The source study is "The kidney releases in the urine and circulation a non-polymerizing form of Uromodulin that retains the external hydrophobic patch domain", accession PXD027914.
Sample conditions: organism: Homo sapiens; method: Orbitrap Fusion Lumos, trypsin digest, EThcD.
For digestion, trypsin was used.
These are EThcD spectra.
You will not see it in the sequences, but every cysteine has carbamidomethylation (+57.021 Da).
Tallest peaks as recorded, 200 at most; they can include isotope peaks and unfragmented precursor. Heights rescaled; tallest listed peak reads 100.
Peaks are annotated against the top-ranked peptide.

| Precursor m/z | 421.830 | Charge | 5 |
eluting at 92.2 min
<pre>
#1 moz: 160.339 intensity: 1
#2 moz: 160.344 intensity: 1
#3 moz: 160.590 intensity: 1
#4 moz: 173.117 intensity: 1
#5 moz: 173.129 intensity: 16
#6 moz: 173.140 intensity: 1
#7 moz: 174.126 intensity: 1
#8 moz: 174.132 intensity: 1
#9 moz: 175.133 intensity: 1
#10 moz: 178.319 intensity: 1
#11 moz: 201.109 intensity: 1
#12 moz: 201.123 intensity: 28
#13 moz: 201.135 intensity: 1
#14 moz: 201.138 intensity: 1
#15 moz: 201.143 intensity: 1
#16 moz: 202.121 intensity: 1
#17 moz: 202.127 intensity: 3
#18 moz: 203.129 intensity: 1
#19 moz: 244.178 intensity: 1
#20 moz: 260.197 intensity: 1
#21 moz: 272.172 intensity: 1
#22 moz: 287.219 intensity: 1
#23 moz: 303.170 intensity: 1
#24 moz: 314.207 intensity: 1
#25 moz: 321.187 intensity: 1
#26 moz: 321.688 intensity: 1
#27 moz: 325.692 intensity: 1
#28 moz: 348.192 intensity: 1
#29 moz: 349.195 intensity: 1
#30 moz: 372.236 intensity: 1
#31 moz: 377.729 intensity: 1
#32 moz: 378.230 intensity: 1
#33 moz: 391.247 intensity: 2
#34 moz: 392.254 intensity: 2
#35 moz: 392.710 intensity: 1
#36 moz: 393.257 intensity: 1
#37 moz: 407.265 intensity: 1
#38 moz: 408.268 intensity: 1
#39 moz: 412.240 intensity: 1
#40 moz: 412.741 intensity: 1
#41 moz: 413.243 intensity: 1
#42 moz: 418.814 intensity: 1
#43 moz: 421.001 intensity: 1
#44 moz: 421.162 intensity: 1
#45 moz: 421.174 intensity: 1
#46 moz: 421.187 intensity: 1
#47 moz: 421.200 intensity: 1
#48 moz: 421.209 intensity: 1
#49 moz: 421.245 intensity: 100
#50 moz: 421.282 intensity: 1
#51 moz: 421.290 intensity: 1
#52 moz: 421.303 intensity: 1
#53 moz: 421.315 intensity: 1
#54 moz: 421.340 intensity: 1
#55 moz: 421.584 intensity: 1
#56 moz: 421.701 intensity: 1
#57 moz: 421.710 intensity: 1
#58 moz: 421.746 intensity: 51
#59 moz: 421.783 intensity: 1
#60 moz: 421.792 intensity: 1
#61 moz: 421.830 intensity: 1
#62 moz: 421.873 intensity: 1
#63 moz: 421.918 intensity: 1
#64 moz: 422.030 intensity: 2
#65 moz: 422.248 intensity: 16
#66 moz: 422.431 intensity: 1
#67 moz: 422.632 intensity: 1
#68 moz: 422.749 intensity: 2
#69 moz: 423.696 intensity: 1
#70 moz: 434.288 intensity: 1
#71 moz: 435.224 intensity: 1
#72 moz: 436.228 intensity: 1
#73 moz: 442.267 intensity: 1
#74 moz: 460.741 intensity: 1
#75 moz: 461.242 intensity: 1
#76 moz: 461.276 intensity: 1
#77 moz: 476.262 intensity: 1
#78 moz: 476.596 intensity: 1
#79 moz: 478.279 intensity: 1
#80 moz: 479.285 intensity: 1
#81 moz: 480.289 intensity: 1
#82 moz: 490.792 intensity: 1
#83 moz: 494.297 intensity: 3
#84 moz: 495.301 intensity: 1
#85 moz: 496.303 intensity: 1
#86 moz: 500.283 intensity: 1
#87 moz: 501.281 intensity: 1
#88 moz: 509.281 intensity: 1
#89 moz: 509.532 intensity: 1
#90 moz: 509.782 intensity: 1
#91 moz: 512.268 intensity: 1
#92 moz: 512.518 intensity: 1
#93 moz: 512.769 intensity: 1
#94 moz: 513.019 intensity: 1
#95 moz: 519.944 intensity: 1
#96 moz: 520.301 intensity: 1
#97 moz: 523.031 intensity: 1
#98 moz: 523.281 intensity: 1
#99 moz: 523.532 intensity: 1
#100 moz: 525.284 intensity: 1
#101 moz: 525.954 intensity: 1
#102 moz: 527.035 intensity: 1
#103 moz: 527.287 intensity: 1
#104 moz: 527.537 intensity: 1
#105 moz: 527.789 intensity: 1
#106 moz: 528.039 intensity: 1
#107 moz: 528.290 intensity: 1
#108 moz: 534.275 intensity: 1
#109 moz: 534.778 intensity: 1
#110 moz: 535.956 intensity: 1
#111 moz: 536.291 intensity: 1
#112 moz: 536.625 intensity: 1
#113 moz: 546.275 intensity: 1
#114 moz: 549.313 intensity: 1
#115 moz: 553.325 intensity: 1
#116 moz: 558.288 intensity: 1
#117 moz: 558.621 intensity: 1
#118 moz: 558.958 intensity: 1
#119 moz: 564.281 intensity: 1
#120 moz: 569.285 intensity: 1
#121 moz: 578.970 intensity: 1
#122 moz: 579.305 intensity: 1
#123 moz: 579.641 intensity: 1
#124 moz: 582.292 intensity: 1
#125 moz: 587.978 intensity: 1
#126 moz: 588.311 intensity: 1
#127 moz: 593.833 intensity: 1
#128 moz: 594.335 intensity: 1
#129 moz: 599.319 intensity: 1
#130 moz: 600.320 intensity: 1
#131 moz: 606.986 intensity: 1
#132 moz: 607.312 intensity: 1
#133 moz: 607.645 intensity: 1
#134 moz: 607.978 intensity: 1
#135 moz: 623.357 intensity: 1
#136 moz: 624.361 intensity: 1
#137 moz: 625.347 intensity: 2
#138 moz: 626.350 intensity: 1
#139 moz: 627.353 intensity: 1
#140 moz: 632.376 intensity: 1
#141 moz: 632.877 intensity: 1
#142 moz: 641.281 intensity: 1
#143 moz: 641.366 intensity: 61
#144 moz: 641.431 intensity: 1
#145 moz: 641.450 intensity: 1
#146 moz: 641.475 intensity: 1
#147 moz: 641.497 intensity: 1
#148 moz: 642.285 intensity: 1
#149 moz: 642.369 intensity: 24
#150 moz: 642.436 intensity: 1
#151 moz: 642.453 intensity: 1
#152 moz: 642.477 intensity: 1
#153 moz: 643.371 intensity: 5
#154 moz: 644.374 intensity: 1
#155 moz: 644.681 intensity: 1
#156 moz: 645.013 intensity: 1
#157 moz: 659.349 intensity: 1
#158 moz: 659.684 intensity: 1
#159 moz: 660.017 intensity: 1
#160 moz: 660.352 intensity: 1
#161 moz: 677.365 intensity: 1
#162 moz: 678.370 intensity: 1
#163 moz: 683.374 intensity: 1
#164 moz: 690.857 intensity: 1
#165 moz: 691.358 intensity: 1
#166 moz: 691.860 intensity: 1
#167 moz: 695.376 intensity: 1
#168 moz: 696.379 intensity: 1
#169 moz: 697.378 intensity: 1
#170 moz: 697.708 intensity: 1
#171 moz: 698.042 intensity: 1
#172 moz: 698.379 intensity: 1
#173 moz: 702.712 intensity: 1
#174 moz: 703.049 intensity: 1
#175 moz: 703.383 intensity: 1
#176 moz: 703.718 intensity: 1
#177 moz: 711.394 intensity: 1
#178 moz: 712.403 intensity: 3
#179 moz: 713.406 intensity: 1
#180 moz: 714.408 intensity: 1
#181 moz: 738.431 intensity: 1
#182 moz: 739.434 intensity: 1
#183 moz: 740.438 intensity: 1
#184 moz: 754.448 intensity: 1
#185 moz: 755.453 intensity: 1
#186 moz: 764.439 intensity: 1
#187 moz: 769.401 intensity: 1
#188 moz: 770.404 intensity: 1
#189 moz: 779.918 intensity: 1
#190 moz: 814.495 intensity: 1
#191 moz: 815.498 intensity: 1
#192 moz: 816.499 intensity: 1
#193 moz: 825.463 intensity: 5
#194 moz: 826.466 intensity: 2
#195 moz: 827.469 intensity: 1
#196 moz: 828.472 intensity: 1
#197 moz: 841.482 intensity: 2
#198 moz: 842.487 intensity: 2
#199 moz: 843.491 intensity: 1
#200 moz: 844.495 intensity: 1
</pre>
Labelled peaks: z2 at 244.178 | y2 at 260.197 | c2 at 287.219 | z3 at 372.236 | precursor 5+ at 421.830 | precursor 5+ iso1 at 422.030 | c3 at 434.288 | c7 2+ at 460.741 | c7 2+ iso1 at 461.242 | y12 3+ at 476.262 | y12 3+ iso1 at 476.596 | z4 at 501.281 | precursor 4+ at 527.035 | c8 2+ at 534.275 | c8 2+ iso1 at 534.778 | c13 3+ at 535.956 | c13 3+ iso1 at 536.291 | c13 3+ iso2 at 536.625 | c4 at 549.313 | z14 3+ at 558.288 | z14 3+ iso1 at 558.621 | z14 3+ iso2 at 558.958 | c14 3+ at 578.970 | c14 3+ iso1 at 579.305 | c14 3+ iso2 at 579.641 | z10 2+ at 593.833 | z10 2+ iso1 at 594.335 | z15 3+ at 607.312 | z15 3+ iso1 at 607.645 | z15 3+ iso2 at 607.978 | c16 3+ at 659.349 | c16 3+ iso1 at 659.684 | c16 3+ iso2 at 660.017 | c16 3+ iso3 at 660.352
Candidate: LRFDFSHFEAIKPEQIK, very low, 30% or LRFDFSHFEAIKPEQLK, very low, 30% or something else, low, 40%
Observed mass: 2104.114 Da
Looks chimeric with: SLFSFLK [z=2] - b2 at 201.123 | b3 at 348.192 | y3 at 407.265 | b4 at 435.224 | y4 at 494.297 | b5 at 582.292 | y5 at 641.366 | b6 at 695.376 | y6 at 754.448